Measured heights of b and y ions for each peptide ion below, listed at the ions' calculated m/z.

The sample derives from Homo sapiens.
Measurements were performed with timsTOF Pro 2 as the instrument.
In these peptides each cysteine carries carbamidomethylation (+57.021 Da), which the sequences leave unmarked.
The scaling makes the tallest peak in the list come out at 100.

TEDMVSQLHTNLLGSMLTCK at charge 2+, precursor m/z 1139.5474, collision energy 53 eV
346.12 56 b3
408.19 94 y3
477.16 73 b4
521.28 85 y4
576.23 74 b5
652.32 92 y5
663.27 46 b6
739.35 55 y6
791.32 57 b7
796.37 100 y7
909.45 63 y8
1041.47 67 b9
1136.58 44 y10
1142.51 67 b10
1237.63 33 y11
1256.56 50 b11
1374.69 45 y12
1482.73 7 b13
1702.86 42 y15

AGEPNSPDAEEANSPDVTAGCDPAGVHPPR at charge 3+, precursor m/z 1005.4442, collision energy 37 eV
369.22 100 y3
556.24 63 b6
662.37 28 y6
717.35 98 y14++
1230.05 47 y24++
1282.52 34 b13

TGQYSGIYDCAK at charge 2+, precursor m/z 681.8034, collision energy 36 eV
287.14 21 b3
378.18 36 y3
450.20 25 b4
493.21 80 y4
537.23 13 b5
594.25 19 b6
656.27 37 y5
707.34 34 b7
769.35 40 y6
826.38 75 y7
913.41 100 y8
985.43 26 b9
1076.47 57 y9
1204.53 6 y10

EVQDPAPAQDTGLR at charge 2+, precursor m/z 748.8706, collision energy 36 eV
569.26 84 b5
640.29 100 b6
857.45 42 y8
928.48 90 y9
1025.54 64 y10
1268.62 77 y12

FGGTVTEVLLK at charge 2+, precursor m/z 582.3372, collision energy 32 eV
363.17 74 b4
373.28 40 y3
462.23 54 b5
472.35 60 y4
601.39 44 y5
692.33 49 b7
702.44 45 y6
801.51 100 y7
902.56 61 y8
959.58 73 y9
1016.60 55 y10
1017.56 41 b10

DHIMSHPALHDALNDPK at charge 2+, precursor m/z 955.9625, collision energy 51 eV
366.18 32 b3
473.24 75 y4
497.22 75 b4
657.36 100 y6
721.31 51 b6
772.38 90 y7
1022.53 98 y9

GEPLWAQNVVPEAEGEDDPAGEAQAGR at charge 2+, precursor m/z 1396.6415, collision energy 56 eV
397.21 10 b4
654.32 40 b6
856.43 100 y9
896.43 68 b8
1086.48 99 y11
1094.56 84 b10
1698.72 42 y17

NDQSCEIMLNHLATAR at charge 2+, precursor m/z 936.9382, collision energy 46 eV
347.20 51 y3
358.14 43 b3
418.24 47 y4
445.17 31 b4
531.32 65 y5
605.20 55 b5
668.38 62 y6
734.24 40 b6
782.43 74 y7
847.33 50 b7
895.51 100 y8
978.37 17 b8
1026.55 92 y9
1091.45 36 b9
1139.64 70 y10
1268.68 17 y11
1428.71 89 y12
1455.64 22 b12
1515.74 57 y13

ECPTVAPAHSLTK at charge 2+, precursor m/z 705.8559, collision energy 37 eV
361.24 84 y3
448.28 35 y4
488.18 68 b4
585.34 75 y5
656.37 35 y6
753.43 60 y7
824.46 100 y8
923.53 43 y9
1024.58 49 y10
1121.63 19 y11

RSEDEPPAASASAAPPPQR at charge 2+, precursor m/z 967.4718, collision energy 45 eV
400.23 93 y3
488.21 100 b4
594.34 75 y5
617.25 63 b5
736.41 66 y7

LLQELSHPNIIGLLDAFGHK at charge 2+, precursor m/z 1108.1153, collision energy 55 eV
355.23 100 b3
484.28 56 b4
488.26 81 y4
559.30 46 y5
684.39 54 b6
787.41 71 y7
821.45 43 b7
957.52 42 y9
1032.55 37 b9
1145.63 33 b10
1315.74 47 b12
1394.78 45 y13
1618.87 45 y15